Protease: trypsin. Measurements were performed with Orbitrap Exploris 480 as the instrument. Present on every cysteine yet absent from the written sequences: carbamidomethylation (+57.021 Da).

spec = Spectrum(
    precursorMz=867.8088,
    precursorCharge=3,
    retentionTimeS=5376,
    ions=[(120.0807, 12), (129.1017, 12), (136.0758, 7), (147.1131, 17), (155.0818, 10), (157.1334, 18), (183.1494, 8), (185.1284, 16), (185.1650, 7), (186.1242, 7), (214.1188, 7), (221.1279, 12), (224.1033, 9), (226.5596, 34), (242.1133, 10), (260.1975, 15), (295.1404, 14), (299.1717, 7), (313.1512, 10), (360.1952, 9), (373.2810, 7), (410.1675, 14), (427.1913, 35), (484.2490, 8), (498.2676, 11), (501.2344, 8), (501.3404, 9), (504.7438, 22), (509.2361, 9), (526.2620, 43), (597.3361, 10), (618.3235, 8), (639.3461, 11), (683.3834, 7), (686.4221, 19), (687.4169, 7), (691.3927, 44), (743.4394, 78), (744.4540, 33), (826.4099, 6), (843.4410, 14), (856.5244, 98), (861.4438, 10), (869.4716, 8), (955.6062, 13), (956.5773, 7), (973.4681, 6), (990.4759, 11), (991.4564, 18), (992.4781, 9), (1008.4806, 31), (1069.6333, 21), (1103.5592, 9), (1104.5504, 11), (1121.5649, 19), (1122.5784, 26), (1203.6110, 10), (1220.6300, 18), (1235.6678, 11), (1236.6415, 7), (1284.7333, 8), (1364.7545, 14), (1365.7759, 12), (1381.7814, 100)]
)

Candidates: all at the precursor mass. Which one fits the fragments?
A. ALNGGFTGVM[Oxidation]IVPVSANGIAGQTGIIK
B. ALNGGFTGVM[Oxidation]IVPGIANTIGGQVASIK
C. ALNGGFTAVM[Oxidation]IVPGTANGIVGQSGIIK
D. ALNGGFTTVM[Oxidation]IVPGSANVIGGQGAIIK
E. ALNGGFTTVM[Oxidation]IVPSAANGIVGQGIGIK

The peptide is ALNGGFTTVM[Oxidation]IVPGSANVIGGQGAIIK (D). How many b and y ions match? 5 for A, 4 for B, 5 for C, 17 for D and 11 for E.

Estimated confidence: near certain
Ion assignments: 120.0807 -> Imm-F | 129.1017 -> y1-H2O | 147.1131 -> y1 | 155.0818 -> PG internal | 157.1334 -> a2 | 185.1284 -> b2 | 186.1242 -> NV-CO internal | 214.1188 -> NV internal | 224.1033 -> PGS-H2O internal | 242.1133 -> PGS internal | 260.1975 -> y2 | 299.1717 -> b3 | 313.1512 -> PGSA internal | 360.1952 -> VM[Oxidation]I internal | 373.2810 -> y3 | 427.1913 -> PGSAN internal | 501.3404 -> y5 | 526.2620 -> PGSANV internal | 686.4221 -> y7 | 691.3927 -> y15^2 | 743.4394 -> y8 | 843.4410 -> b9-H2O | 856.5244 -> y9 | 861.4438 -> b9 | 990.4759 -> b10-H2O | 991.4564 -> b10-NH3 | 1008.4806 -> b10 | 1069.6333 -> y11 | 1103.5592 -> b11-H2O | 1104.5504 -> b11-NH3 | 1121.5649 -> b11 | 1203.6110 -> b12-NH3 | 1220.6300 -> b12 | 1284.7333 -> y14 | 1364.7545 -> y15-NH3 | 1381.7814 -> y15